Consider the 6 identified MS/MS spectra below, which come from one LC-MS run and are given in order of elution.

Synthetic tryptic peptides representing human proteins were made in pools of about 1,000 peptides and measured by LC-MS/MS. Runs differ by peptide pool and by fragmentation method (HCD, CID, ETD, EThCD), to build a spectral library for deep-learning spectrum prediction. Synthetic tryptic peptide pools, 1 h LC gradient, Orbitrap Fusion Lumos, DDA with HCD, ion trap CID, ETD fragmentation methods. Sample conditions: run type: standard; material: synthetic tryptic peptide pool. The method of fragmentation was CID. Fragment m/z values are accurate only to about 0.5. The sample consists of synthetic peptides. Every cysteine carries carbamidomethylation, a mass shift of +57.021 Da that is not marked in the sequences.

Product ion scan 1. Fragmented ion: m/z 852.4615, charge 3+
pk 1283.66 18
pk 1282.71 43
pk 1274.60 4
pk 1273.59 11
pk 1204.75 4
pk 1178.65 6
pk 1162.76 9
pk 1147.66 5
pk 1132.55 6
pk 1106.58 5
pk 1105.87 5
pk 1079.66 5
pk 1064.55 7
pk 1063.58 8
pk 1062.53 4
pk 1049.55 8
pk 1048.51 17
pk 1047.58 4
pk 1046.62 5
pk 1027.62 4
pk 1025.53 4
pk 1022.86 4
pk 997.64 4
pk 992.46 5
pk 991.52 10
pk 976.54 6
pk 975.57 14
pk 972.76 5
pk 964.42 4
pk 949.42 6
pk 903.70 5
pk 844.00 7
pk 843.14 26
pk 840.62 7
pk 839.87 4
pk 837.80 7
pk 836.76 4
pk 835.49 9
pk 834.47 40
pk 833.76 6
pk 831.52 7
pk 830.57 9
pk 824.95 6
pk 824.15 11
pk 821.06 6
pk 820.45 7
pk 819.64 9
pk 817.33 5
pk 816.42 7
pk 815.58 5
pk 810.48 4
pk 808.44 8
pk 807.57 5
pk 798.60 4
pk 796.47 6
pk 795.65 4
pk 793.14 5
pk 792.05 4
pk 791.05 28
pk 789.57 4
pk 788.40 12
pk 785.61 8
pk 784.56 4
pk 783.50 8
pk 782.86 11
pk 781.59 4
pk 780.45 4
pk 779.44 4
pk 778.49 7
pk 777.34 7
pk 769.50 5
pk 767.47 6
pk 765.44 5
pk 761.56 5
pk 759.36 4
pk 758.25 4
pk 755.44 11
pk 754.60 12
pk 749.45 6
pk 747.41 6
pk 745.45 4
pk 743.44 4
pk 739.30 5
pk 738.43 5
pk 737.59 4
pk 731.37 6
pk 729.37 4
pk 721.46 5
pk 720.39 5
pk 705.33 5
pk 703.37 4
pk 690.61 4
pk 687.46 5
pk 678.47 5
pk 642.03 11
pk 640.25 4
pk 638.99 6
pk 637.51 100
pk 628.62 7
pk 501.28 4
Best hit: GLQVLTHPEPPLPQGPYTEGVLGR, 99%
Annotated peaks: [(501.28, "y5+"), (991.52, "y9+"), (1048.51, "y10+"), (1273.59, "y12+"), (637.51, "y12++"), (791.05, "y15++"), (749.45, "b7+"), (975.57, "b9+"), (1282.71, "b12+"), (642.03, "b12++"), (754.60, "b14++"), (782.86, "b15++"), (1162.76, "b22++"), (976.54, "b9+ 13C"), (992.46, "y9+ 13C"), (1049.55, "y10+ 13C"), (1274.60, "y12+ 13C"), (1283.66, "b12+ 13C")]

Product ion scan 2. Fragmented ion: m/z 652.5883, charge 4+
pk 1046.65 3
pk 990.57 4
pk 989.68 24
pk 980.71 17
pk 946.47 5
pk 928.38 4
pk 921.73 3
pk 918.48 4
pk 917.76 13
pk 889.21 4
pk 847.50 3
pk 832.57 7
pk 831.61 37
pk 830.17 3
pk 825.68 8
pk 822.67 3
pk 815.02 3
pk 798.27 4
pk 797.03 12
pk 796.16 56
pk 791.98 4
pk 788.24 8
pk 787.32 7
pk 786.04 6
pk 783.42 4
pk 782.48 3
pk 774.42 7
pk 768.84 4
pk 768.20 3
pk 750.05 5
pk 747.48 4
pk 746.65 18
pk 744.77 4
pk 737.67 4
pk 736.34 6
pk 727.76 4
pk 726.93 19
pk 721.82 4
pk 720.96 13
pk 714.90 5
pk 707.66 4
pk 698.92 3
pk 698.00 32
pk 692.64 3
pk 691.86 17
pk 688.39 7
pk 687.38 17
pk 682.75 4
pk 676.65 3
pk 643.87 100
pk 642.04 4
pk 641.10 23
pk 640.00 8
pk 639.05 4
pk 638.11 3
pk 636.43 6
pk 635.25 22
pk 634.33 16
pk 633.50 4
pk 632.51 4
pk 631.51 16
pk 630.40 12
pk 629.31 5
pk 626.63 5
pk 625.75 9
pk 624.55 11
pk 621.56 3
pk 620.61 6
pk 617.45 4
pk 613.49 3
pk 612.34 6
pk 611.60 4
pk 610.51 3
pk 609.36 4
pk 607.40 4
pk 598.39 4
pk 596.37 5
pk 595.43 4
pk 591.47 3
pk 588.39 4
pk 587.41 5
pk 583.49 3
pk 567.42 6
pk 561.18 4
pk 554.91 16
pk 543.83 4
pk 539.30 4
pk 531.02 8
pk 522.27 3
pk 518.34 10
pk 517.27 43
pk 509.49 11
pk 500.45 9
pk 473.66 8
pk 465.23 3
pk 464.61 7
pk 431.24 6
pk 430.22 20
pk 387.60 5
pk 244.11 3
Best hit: HPSTLQLPHLGFYVAN[+0.9840]GSGLSPSAR, 90%
Annotated peaks: [(430.22, "y4+"), (517.27, "y5+"), (630.40, "y6+"), (687.38, "y7+"), (774.42, "y8+"), (946.47, "y10+"), (509.49, "y11++"), (746.65, "b13++"), (796.16, "b14++"), (531.02, "b14+++"), (831.61, "b15++"), (554.91, "b15+++"), (917.76, "b17++"), (989.68, "b19++"), (698.00, "b20+++"), (726.93, "b21+++"), (788.24, "b23+++"), (631.51, "y13-H2O++"), (980.71, "b19-H2O++"), (431.24, "y4+ 13C"), (518.34, "y5+ 13C"), (688.39, "y7+ 13C")]

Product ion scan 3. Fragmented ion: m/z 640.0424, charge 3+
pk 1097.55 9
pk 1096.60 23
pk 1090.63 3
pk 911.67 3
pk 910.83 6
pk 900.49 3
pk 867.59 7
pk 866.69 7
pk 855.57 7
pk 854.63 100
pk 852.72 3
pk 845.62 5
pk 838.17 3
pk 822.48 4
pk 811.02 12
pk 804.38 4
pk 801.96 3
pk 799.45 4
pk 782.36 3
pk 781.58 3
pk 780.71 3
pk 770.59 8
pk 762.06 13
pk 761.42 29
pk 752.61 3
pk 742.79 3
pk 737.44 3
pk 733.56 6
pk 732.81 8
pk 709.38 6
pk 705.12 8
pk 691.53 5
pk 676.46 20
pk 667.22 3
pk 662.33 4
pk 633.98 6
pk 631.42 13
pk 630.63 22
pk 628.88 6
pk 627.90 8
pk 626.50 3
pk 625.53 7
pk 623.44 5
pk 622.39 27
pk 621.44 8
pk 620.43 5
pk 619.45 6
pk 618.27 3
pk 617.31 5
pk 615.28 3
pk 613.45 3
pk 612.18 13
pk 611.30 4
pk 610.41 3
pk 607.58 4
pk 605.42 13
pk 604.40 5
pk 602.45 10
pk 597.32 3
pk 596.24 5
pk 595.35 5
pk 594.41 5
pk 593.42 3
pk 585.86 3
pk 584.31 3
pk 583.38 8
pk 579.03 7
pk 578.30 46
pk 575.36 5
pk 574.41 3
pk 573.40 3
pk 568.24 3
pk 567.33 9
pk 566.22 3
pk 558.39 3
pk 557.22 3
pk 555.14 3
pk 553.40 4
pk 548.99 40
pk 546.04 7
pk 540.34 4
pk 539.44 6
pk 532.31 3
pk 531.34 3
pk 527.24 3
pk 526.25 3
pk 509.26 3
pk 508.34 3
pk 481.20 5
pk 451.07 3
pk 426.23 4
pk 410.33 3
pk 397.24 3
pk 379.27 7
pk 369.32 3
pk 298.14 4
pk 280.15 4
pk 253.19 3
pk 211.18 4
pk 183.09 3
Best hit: PISVGLAAIPVTHSLSLSR, 99%
Annotated peaks: [(575.36, "y5+"), (662.33, "y6+"), (799.45, "y7+"), (900.49, "y8+"), (1096.60, "y10+"), (548.99, "y10++"), (605.42, "y11++"), (676.46, "y13++"), (761.42, "y15++"), (811.02, "y16++"), (854.63, "y17++"), (211.18, "b2+"), (298.14, "b3+"), (397.24, "b4+"), (567.33, "b6+"), (709.38, "b8+"), (822.48, "b9+"), (568.24, "b6+ 13C"), (1097.55, "y10+ 13C")]

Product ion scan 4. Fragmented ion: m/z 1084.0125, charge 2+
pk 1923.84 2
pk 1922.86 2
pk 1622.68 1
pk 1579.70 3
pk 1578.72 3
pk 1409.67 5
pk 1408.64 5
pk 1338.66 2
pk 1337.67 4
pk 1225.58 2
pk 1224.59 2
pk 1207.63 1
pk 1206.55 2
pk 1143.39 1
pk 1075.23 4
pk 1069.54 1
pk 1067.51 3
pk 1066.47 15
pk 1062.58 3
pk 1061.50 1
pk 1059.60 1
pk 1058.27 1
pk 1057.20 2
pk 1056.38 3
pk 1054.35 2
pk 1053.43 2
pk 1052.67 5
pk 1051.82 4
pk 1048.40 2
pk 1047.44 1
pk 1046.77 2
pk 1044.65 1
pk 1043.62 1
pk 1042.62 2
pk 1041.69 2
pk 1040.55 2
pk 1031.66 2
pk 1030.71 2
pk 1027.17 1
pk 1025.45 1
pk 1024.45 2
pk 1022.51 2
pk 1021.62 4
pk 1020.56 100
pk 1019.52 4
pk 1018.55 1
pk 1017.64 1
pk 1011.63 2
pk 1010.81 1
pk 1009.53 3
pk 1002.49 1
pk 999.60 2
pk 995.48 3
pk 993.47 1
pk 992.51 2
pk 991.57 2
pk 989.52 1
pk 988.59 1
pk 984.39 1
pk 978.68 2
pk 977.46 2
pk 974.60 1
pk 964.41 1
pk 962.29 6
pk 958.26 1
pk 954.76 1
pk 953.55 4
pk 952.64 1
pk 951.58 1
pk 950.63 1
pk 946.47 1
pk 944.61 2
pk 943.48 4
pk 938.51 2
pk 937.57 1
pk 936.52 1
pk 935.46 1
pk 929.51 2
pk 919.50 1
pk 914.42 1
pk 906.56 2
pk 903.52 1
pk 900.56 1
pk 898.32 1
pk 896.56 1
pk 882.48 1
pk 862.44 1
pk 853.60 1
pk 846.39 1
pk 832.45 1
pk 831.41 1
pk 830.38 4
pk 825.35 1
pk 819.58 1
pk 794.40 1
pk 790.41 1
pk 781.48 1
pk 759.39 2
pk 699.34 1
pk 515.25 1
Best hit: DPGNHSSVTESILAGLSEQPE, 90%
Annotated peaks: [(830.38, "y8+"), (943.48, "y9+"), (1224.59, "b12+"), (1337.67, "b13+"), (1408.64, "b14+"), (1578.72, "b16+"), (1922.86, "b19+"), (1075.23, "precursor-H2O++"), (831.41, "y8+ 13C"), (944.61, "y9+ 13C"), (1225.58, "b12+ 13C"), (1338.66, "b13+ 13C"), (1409.67, "b14+ 13C"), (1579.70, "b16+ 13C"), (1923.84, "b19+ 13C")]

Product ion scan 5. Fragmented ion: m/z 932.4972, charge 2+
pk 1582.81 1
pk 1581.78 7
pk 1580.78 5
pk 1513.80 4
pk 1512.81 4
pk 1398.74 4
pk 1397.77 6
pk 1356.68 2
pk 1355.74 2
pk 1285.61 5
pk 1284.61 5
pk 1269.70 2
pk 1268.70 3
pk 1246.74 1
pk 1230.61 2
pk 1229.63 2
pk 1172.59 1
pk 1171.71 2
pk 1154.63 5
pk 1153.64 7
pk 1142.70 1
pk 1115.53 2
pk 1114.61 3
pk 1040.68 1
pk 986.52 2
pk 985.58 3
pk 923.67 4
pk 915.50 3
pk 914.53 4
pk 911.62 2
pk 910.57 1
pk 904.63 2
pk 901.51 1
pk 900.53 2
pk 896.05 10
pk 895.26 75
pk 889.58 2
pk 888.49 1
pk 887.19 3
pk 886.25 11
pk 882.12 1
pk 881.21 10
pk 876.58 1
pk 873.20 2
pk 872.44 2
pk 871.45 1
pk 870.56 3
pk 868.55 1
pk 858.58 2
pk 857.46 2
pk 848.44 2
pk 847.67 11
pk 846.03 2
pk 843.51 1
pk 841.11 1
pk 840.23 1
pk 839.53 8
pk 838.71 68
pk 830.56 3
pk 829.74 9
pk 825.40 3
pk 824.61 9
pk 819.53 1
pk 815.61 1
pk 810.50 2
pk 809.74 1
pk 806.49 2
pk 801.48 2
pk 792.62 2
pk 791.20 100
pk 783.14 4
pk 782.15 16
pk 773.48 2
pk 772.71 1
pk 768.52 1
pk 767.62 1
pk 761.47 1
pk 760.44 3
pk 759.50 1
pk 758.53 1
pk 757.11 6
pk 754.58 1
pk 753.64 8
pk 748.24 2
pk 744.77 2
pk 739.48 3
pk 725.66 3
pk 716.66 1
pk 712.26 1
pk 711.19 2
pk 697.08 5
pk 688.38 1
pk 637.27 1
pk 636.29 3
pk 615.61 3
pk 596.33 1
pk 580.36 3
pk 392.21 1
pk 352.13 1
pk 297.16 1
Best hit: GIIPQAPLHLLDEDYLG, 99%
Annotated peaks: [(1284.61, "y11+"), (1355.74, "y12+"), (1580.78, "y14+"), (791.20, "y14++"), (847.67, "y15++"), (580.36, "b6+"), (1153.64, "b11+"), (1268.70, "b12+"), (1397.77, "b13+"), (1512.81, "b14+"), (782.15, "y14-H2O++"), (773.48, "b8-NH3+"), (886.25, "b16-H2O++"), (829.74, "b15-H2O++ or b15-NH3++"), (838.71, "b15++ or y15-H2O++"), (895.26, "b16++ or y16-H2O++"), (923.67, "precursor-H2O++"), (1154.63, "b11+ 13C"), (1269.70, "b12+ 13C"), (1285.61, "y11+ 13C"), (1356.68, "y12+ 13C"), (1398.74, "b13+ 13C"), (1513.80, "b14+ 13C")]

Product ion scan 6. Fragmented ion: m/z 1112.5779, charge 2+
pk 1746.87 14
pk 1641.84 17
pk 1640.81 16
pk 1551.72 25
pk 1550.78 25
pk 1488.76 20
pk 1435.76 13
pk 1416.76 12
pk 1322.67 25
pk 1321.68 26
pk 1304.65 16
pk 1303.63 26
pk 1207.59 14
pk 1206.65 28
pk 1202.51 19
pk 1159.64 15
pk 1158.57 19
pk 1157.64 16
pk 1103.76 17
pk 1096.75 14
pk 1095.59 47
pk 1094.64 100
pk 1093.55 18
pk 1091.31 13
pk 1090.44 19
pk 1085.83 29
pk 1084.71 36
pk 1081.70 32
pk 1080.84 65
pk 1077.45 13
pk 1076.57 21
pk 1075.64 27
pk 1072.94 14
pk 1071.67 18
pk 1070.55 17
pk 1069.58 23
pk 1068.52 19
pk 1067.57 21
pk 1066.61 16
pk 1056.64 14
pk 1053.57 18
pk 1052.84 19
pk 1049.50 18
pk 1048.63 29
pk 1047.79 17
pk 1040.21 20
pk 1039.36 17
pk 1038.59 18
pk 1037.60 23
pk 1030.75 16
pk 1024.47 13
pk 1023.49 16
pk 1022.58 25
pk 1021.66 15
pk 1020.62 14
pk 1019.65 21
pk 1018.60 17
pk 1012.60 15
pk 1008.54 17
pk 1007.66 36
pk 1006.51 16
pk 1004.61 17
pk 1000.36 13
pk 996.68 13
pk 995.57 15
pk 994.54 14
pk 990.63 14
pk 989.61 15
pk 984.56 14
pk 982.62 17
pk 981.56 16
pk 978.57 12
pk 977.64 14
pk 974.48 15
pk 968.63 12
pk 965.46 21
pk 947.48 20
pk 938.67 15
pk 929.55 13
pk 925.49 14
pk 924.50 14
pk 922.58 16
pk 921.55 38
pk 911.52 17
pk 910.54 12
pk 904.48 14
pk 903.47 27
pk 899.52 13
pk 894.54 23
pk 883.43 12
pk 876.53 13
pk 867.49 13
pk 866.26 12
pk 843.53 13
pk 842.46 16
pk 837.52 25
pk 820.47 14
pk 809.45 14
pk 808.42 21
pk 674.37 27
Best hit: ETVHDLLLTALDGGDPVLSGTT, 90%
Annotated peaks: [(674.37, "y7+"), (1018.60, "y11+"), (1202.51, "y13+"), (1303.63, "y14+"), (1416.76, "y15+"), (808.42, "b7+"), (921.55, "b8+"), (1022.58, "b9+"), (1093.55, "b10+"), (1206.65, "b11+"), (1321.68, "b12+"), (1435.76, "b14+"), (1550.78, "b15+"), (1746.87, "b17+"), (1004.61, "b9-H2O+"), (1075.64, "b10-H2O+"), (994.54, "a9+"), (903.47, "y10+ or b8-H2O+"), (1103.76, "precursor-H2O++"), (922.58, "b8+ 13C"), (1023.49, "b9+ 13C"), (1076.57, "b10-H2O+ 13C"), (1207.59, "b11+ 13C"), (1304.65, "y14+ 13C"), (1322.67, "b12+ 13C"), (1551.72, "b15+ 13C")]